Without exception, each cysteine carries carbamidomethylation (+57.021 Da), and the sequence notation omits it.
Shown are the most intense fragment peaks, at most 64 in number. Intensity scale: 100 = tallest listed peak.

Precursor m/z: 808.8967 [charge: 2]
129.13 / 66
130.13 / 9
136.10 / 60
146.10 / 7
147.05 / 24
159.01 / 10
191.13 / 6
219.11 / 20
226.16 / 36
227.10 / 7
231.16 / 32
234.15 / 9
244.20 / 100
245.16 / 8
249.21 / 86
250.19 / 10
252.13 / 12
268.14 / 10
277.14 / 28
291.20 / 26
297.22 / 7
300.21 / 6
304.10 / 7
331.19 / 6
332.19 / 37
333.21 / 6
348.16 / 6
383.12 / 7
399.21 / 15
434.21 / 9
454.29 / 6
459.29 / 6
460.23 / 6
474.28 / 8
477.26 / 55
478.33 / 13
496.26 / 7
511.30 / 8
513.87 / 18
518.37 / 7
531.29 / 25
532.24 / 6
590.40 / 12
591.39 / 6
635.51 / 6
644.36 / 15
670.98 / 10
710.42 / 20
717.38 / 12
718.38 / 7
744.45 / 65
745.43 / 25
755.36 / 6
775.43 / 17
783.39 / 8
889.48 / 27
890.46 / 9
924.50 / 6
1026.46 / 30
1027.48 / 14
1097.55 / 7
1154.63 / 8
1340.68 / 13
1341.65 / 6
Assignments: y1-H2O at 129.13; y1 at 147.05; b2-H2O at 226.16; b2 at 244.20; b3-NH3 at 383.12; b4-H2O at 511.30; y5 at 590.40; y5+i at 591.39; y6-NH3 at 644.36; b6 at 755.36; y7 at 775.43
Candidate: NEREEPSNAKVSEK (0.98)
Formula: C65H109N21O27
Calculated monoisotopic mass: 1615.7802 Da
Backbone bonds with an ion: 5 of 13
Source protein: SUN domain-containing ossification factor (Suco, Q710E6)
Position in protein: 59-72

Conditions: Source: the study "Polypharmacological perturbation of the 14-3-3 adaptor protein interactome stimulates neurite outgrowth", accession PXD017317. Organism(s): Rattus norvegicus. Recorded for this sample: material: cortical neuron lysate; time: 7 days in vitro; extract: GST-14-3-3 epsilon pull-down. Cleaved with trypsin. MS used: Orbitrap Fusion. Low-resolution MS/MS; allow 0.5 m/z on fragment masses.